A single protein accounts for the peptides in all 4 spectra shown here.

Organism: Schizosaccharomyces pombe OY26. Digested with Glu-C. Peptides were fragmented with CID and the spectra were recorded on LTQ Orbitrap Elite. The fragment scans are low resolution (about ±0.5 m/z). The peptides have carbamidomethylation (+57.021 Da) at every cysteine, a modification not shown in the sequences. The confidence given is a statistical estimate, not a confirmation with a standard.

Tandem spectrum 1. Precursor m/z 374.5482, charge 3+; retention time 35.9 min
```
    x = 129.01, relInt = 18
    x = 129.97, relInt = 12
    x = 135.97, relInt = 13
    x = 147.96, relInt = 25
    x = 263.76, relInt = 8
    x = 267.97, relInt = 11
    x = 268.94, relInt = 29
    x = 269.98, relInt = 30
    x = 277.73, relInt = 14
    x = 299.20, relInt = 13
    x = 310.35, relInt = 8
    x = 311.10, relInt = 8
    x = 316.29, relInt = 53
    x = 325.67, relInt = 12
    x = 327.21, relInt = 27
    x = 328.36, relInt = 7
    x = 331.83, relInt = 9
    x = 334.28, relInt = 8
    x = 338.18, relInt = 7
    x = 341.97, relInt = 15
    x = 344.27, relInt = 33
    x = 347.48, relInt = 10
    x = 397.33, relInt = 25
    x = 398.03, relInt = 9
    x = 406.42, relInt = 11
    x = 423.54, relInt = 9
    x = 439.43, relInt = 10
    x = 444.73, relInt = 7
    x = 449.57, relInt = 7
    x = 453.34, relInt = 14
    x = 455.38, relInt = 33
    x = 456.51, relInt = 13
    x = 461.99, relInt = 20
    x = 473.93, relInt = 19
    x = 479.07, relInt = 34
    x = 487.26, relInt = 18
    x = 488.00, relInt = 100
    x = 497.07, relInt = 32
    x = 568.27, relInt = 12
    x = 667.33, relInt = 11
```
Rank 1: RGLKVKEYE, probability 0.99
Fragment matches: 135.97 immonium Y; 147.96 y1; 277.73 b5++; 299.20 a3; 310.35 b3-NH3; 311.10 y2; 327.21 b3; 334.28 y5++; 341.97 b6++; 397.33 b7-H2O++; 406.42 b7++; 479.07 b8-H2O++; 488.00 b8++; 568.27 y4; 667.33 y5

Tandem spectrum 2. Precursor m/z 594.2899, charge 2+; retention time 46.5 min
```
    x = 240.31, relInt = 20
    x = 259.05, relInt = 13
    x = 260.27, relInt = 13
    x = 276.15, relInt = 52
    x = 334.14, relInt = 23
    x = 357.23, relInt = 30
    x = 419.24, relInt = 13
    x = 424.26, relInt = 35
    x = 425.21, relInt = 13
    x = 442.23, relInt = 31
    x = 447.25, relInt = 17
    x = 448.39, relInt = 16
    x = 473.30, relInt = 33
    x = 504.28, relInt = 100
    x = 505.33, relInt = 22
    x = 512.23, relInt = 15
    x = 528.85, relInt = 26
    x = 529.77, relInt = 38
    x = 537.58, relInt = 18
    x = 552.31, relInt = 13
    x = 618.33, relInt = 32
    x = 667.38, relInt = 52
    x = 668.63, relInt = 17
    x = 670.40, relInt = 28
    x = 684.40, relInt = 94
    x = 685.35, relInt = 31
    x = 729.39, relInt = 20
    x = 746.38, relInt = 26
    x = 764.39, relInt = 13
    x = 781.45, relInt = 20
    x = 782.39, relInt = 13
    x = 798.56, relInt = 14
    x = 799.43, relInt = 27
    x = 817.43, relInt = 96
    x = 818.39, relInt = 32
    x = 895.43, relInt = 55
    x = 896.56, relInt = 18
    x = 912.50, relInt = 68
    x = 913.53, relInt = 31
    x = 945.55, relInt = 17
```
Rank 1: (ac)-AEKAQNPMKE, probability 0.99
Fragment matches: 276.15 y2; 424.26 b4-H2O; 442.23 b4; 473.30 y8++; 504.28 y4; 505.33 y4 13C; 552.31 b5-H2O; 618.33 y5; 667.38 b6-NH3; 684.40 b6; 685.35 b6 13C; 729.39 y6-NH3; 746.38 y6; 764.39 b7-NH3; 781.45 b7; 799.43 y7-H2O; 817.43 y7; 818.39 y7 13C; 895.43 b8-NH3; 896.56 b8-NH3 13C; 912.50 b8; 913.53 b8 13C; 945.55 y8

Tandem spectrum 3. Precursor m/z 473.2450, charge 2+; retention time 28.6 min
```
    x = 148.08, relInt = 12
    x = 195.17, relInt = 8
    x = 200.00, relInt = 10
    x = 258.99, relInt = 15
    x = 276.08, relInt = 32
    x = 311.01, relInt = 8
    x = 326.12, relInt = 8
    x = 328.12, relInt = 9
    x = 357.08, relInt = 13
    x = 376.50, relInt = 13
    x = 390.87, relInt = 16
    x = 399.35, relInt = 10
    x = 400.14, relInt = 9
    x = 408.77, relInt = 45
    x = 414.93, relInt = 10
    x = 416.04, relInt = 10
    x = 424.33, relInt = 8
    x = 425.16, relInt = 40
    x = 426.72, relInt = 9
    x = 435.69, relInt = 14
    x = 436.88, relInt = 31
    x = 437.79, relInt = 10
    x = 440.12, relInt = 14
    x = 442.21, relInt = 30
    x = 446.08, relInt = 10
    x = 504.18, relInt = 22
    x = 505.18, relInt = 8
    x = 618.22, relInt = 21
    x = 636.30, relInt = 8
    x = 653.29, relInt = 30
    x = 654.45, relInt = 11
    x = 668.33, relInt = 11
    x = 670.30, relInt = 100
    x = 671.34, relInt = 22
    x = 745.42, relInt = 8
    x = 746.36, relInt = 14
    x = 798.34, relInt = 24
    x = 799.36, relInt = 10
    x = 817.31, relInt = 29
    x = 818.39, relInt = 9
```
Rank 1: KAQNPMKE, probability 0.99
Fragment matches: 148.08 y1; 200.00 b2; 276.08 y2; 311.01 b3-NH3; 328.12 b3; 425.16 b4-NH3; 442.21 b4; 504.18 y4; 505.18 y4 13C; 618.22 y5; 653.29 b6-NH3; 654.45 b6-NH3 13C; 670.30 b6; 671.34 b6 13C; 746.36 y6; 798.34 b7; 799.36 b7 13C; 817.31 y7; 818.39 y7 13C

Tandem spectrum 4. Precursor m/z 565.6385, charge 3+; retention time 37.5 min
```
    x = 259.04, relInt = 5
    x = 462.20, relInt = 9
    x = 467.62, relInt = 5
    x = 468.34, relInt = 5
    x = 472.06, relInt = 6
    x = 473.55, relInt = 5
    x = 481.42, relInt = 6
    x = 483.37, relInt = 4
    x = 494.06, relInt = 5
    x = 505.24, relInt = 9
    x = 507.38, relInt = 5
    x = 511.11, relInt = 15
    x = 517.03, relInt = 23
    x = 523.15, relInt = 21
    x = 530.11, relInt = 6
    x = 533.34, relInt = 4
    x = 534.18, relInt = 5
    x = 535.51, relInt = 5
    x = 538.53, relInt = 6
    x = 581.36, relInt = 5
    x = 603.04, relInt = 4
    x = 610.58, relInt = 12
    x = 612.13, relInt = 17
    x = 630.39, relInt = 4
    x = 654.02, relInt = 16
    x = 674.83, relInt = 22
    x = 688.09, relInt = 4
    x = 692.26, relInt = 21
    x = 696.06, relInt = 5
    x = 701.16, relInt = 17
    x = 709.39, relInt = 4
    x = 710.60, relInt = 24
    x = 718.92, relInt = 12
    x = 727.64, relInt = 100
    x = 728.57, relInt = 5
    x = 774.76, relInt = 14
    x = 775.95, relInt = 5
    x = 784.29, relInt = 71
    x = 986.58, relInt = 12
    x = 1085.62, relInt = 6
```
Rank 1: KIACHVTVRGPKAEE, probability 0.99
Fragment matches: 259.04 y2-H2O; 494.06 y9++; 517.03 b14+++ or y14-H2O+++; 523.15 y14+++; 533.34 b9++; 603.04 y11-H2O++; 610.58 b11++; 612.13 y11++; 630.39 y6; 674.83 b12++; 692.26 y12++ or b6-NH3; 701.16 b13-H2O++; 709.39 b6; 727.64 y13++; 774.76 b14++; 784.29 y14++; 986.58 y9; 1085.62 y10

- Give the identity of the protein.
  Large ribosomal subunit protein uL5A (rpl1101, P0CT77).

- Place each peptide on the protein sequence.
  AEKAQNPMKE (2-11), KAQNPMKE (4-11), KIACHVTVRGPKAEE (64-78), RGLKVKEYE (82-90).

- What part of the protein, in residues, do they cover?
  34 of 174 residues (20%).